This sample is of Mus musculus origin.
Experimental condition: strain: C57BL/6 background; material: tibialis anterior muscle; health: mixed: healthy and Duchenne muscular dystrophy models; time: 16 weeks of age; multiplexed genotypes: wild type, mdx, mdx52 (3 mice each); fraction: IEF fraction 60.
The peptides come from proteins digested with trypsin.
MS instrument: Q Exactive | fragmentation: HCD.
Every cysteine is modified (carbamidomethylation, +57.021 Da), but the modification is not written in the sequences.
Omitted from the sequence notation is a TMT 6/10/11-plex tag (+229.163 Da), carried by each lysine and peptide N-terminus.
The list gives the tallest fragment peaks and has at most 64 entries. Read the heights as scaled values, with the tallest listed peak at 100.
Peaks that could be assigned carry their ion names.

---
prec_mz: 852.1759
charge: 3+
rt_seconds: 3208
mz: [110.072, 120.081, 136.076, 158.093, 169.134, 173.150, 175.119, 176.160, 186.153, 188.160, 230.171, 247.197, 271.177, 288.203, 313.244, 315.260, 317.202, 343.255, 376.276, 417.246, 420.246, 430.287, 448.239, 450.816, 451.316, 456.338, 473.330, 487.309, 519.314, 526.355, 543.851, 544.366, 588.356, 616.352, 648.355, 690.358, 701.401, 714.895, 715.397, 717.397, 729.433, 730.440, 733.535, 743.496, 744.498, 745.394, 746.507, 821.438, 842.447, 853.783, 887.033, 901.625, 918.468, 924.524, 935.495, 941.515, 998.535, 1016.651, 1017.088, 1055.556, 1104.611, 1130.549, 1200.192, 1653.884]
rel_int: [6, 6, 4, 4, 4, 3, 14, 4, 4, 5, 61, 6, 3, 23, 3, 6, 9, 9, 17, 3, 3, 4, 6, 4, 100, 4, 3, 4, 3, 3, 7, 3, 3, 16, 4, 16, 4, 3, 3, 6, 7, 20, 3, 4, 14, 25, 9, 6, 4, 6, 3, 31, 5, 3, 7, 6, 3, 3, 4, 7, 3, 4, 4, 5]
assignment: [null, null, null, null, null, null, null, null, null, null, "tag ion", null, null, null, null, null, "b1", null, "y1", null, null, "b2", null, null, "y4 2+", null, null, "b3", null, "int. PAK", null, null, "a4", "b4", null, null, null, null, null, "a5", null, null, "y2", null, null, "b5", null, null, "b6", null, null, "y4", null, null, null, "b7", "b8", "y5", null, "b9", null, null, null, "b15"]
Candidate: SLGEEPVGGLGSLLDPAKK
Est. probability: 99%
Modifications: only the fixed ones; Molecular formula: C106[13C]12H199N24[15N]3O34; Precursor error: +2.8 ppm; Intensity explained: 53%; Bonds covered: 13 of 18; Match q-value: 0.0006; Protein: SH3 and multiple ankyrin repeat domains protein 3 (Shank3, Q4ACU6); Residues: 1510-1528; Taxon: Mus musculus; Precursor neutral mass: 2553.506 Da